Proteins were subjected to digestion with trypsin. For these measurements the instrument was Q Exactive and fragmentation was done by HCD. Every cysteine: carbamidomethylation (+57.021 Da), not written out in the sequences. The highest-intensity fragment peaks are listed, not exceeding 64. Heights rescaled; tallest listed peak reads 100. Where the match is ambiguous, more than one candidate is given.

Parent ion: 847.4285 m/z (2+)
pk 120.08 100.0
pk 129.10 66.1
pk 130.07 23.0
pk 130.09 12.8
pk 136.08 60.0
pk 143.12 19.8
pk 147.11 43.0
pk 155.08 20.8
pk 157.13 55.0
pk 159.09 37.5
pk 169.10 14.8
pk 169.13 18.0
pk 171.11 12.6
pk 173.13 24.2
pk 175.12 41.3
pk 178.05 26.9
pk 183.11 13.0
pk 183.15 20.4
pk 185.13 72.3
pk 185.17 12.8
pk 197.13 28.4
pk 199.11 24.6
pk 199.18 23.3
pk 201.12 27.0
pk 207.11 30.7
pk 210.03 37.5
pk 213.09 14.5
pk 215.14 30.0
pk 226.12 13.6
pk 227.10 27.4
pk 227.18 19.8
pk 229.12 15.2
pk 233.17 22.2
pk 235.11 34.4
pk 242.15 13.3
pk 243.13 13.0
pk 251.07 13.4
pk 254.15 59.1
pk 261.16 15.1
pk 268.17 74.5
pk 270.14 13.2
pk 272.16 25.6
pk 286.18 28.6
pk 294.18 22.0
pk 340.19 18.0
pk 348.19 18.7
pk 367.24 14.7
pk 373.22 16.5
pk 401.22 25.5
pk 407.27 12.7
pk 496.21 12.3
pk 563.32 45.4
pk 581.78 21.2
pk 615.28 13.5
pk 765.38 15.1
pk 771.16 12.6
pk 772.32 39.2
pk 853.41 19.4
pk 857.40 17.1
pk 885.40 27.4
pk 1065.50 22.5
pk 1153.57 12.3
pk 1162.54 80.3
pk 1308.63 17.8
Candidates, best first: {"AISFIPPDGEFELMK": "likely, 80%", "none of these": "long shot, 20%"}
Measured neutral mass: 1692.842 Da
Fragment ions:
imm. F 120.08
y1-H2O 129.10
y1-NH3 130.09
y1 147.11
a2 157.13
b2 185.13
b3-H2O 254.15
b3 272.16
int(ISF) 348.19
y3-H2O 373.22
b4-H2O 401.22
int(PPDGE) 496.21
y10^2 581.78
y7 853.41
y9 1065.50
y10 1162.54